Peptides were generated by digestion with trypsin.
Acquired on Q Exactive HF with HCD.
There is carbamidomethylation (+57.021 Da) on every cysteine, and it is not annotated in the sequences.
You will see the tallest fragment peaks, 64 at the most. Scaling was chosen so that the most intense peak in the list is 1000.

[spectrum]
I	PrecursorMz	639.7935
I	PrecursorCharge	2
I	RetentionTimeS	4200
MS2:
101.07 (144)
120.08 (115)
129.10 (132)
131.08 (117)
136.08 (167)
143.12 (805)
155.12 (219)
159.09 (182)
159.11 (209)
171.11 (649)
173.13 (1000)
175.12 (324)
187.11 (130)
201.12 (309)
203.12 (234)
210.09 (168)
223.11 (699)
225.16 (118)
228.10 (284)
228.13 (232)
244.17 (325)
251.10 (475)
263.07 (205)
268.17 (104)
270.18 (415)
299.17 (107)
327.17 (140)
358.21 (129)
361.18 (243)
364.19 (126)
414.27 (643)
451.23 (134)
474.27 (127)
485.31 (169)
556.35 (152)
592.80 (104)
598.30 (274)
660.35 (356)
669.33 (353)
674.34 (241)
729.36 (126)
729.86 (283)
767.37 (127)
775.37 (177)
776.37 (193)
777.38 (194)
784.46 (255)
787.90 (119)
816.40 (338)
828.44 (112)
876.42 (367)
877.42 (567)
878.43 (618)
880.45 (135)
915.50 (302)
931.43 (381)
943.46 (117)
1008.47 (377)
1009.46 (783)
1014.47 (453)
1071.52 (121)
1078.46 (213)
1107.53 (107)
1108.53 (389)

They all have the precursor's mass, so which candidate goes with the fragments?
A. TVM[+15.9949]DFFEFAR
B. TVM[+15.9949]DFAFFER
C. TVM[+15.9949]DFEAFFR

B
Matching b and y ions: 6 for A, 8 for B and 6 for C.

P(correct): 0.99
Assigned peaks: imm(F) 120.08, a2 173.13, y1 175.12, b2 201.12, y3 451.23, y4 598.30, y5 669.33, y6 816.40, y7 931.43, y8-64 1014.47, y8 1078.46
Further peaks fit a co-eluting peptide: GIVMTDWIGER [z=2] - b2 171.11, b3 270.18, y3 361.18, y4 474.27, y5 660.35, y6 775.37, y7 876.42